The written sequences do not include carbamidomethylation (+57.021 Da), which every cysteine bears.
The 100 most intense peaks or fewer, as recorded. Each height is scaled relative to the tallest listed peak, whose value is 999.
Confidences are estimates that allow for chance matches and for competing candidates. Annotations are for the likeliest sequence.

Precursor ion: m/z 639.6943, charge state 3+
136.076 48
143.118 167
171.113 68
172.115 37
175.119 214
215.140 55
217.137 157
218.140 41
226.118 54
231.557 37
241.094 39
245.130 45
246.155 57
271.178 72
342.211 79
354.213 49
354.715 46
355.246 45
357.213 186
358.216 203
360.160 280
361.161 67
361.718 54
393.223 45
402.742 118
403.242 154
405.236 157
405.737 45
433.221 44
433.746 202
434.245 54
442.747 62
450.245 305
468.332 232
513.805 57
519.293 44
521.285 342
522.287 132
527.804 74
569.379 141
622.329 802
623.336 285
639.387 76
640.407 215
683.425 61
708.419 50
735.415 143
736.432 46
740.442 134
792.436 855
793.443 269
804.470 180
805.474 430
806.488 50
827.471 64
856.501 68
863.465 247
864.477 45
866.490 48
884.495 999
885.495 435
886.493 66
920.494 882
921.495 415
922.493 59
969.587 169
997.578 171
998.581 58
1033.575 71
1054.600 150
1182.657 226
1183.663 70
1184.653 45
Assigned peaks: internal GI-CO = 143.118, internal GI = 171.113, y1 = 175.119, internal IT = 215.140, y2 = 246.155, b7++ = 342.211, b3 = 355.246, b8-H2O++ = 361.718, y3 = 393.223, b9-H2O++ = 405.236, b9-H2O++ isotope = 405.737, y4-NH3 = 433.221, b10-H2O++ = 433.746, b10-H2O++ isotope = 434.245, b10++ = 442.747, y4 = 450.245, b4 = 468.332, b12-NH3++ = 519.293, y5 = 521.285, y5 isotope = 522.287, b12++ = 527.804, b5 = 569.379, y6 = 622.329, y6 isotope = 623.336, b7 = 683.425, y7 = 735.415, b8 = 740.442, y8 = 792.436, y8 isotope = 793.443, b9 = 827.471, a10 = 856.501, y9 = 863.465, b10-H2O = 866.490, b10 = 884.495, b10 isotope = 885.495, b10 2nd isotope = 886.493, y10 = 920.494, y10 isotope = 921.495, y10 2nd isotope = 922.493, a11 = 969.587, b11 = 997.578, b11 isotope = 998.581, y11 = 1033.575, b12 = 1054.600, b14 = 1182.657, b14 isotope = 1183.663
Candidate peptides:
1. RVVITGGGSGIGAGLTAGFAR 0.99
Elemental formula: C83H141N27O25; Intensity explained: 77%; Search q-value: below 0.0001; From protein: D-xylose 1-dehydrogenase (xylB, B8H1Z0); Position in protein: 13-33; Taxon: Caulobacter vibrioides; Precursor neutral mass: 1916.061 Da

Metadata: Organism: Caulobacter vibrioides. Sample conditions: strain: NA1000 derivative; material: cells; extract: anti-FLAG co-immunoprecipitation after formaldehyde crosslinking. For digestion, trypsin was used. Fragmentation was carried out by HCD, with Q Exactive Plus as the instrument.